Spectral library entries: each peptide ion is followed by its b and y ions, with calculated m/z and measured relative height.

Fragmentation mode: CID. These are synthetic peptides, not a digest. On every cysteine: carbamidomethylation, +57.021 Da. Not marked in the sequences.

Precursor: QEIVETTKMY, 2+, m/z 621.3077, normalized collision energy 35
	182.081	13% y1
	258.108	16% b2
	313.122	55% y2
	322.160	1% y5^2
	371.193	28% b3
	436.215	4% y7^2
	441.217	23% y3
	465.251	14% b8^2
	470.261	11% b4
	492.757	14% y8^2
	530.771	58% b9^2
	542.264	35% y4
	557.278	1% y9^2
	599.304	15% b5
	643.312	72% y5
	700.351	6% b6
	772.355	100% y6
	801.399	13% b7
	871.423	64% y7
	929.494	48% b8
	984.507	32% y8
	1060.534	21% b9
	1113.550	2% y9

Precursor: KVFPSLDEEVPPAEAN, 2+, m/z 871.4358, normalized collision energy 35
	333.140	1% y3
	375.239	2% b3
	404.178	1% y4
	458.742	1% b8^2
	472.292	1% b4
	501.230	3% y5
	523.264	1% b9^2
	559.324	1% b5
	598.283	89% y6
	621.324	1% b11^2
	669.851	1% b12^2
	672.408	2% b6
	697.352	3% y7
	705.369	1% b13^2
	769.891	10% b14^2
	787.435	2% b7
	805.409	17% b15^2
	826.394	1% y8
	916.477	1% b8
	955.437	1% y9
	1045.520	3% b9
	1070.464	1% y10
	1144.589	100% b10
	1183.548	1% y11
	1241.641	3% b11
	1270.580	1% y12
	1338.694	1% b12
	1367.633	5% y13
	1409.731	3% b13
	1514.701	1% y14
	1538.774	1% b14
	1609.811	1% b15

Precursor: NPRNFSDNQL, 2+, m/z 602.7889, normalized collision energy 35
	212.103	1% b2
	260.160	5% y2
	315.161	1% b5^2
	368.204	5% b3
	374.203	6% y3
	416.191	1% b7^2
	473.212	6% b8^2
	482.247	19% b4
	489.230	13% y4
	537.242	100% b9^2
	545.767	11% y9^2
	576.262	18% y5
	629.315	18% b5
	716.347	5% b6
	723.331	4% y6
	831.374	11% b7
	837.374	4% y7
	945.417	10% b8
	993.475	2% y8
	1073.476	2% b9
	1090.528	1% y9

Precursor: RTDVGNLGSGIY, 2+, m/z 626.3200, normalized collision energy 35
	182.081	4% y1
	258.156	1% b2
	295.165	6% y2
	352.187	2% y3
	373.183	2% b3
	378.704	1% b7^2
	407.214	1% b8^2
	439.219	3% y4
	450.730	1% b9^2
	472.251	5% b4
	479.241	21% b10^2
	496.240	8% y5
	529.273	1% b5
	535.783	100% b11^2
	609.324	8% y6
	643.316	6% b6
	723.367	2% y7
	756.400	17% b7
	780.389	4% y8
	813.421	5% b8
	879.457	1% y9
	900.453	10% b9
	957.475	44% b10
	994.484	1% y10
	1070.559	31% b11

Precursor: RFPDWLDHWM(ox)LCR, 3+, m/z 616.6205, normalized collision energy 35
	175.119	1% y1
	201.118	1% b3^2
	224.620	1% y3^2
	298.138	1% y4^2
	304.177	1% b2
	335.150	1% y2
	351.672	1% b5^2
	391.178	1% y5^2
	401.230	1% b3
	408.214	1% b6^2
	448.234	2% y3
	459.707	7% y6^2
	465.727	1% b7^2
	516.257	18% b4
	517.221	7% y7^2
	534.257	10% b8^2
	573.763	1% y8^2
	595.269	100% y4
	627.296	3% b9^2
	666.802	24% y9^2
	700.814	4% b10^2
	702.336	4% b5
	724.316	1% y10^2
	757.356	3% b11^2
	772.842	1% y11^2
	781.348	9% y5
	815.420	3% b6
	837.371	2% b12^2
	846.377	3% y12^2
	918.407	1% y6
	930.447	12% b7
	1033.434	2% y7
	1067.506	2% b8
	1146.518	1% y8
	1253.585	1% b9
	1513.704	1% b11

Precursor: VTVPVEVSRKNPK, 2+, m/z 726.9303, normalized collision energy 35
	244.166	12% y2
	358.208	3% y3
	365.222	1% y6^2
	397.245	2% b4
	479.277	3% y8^2
	484.282	6% b9^2
	486.303	3% y4
	496.313	1% b5
	528.812	2% y9^2
	548.330	1% b10^2
	577.338	100% y10^2
	605.351	10% b11^2
	625.356	1% b6
	626.872	22% y11^2
	642.405	5% y5
	677.396	13% y12^2
	729.437	1% y6
	811.456	1% b8
	828.505	7% y7
	957.548	5% y8
	967.557	3% b9
	1056.616	2% y9
	1095.652	6% b10
	1153.669	20% y10
	1209.695	15% b11
	1252.737	1% y11
	1306.748	1% b12

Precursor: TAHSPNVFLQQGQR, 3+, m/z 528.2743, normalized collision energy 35
	152.092	1% y2^2
	155.579	1% b3^2
	173.092	1% b2
	175.119	11% y1
	180.603	1% y3^2
	199.095	1% b4^2
	244.632	4% y4^2
	303.178	11% y2
	304.643	1% b6^2
	308.662	16% y5^2
	310.151	1% b3
	354.177	21% b7^2
	360.199	67% y3
	365.204	31% y6^2
	397.183	1% b4
	427.711	70% b8^2
	488.258	66% y4
	488.272	66% y8^2
	494.236	1% b5
	545.294	1% y9^2
	548.283	44% b10^2
	608.279	6% b6
	612.312	55% b11^2
	616.316	100% y5
	637.336	2% y11^2
	640.823	15% b12^2
	704.852	41% b13^2
	705.865	7% y12^2
	707.347	33% b7
	729.400	51% y6
	854.416	30% b8
	876.469	12% y7
	967.500	14% b9
	975.537	1% y8
	1095.558	4% b10
	1186.633	1% y10
	1280.638	1% b12

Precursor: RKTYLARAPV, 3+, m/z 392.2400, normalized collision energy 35
	118.086	2% y1
	143.105	1% b2^2
	193.629	1% b3^2
	215.139	8% y2
	257.161	2% y5^2
	275.161	7% b4^2
	285.203	18% b2
	286.176	6% y3
	313.703	21% y6^2
	331.703	17% b5^2
	367.221	3% b6^2
	386.251	43% b3
	442.277	15% y4
	445.272	16% b7^2
	445.758	16% y8^2
	480.791	41% b8^2
	509.806	1% y9^2
	513.314	100% y5
	529.317	15% b9^2
	549.314	11% b4
	626.398	28% y6
	662.398	1% b5
	733.436	1% b6
	789.462	3% y7
	890.509	1% y8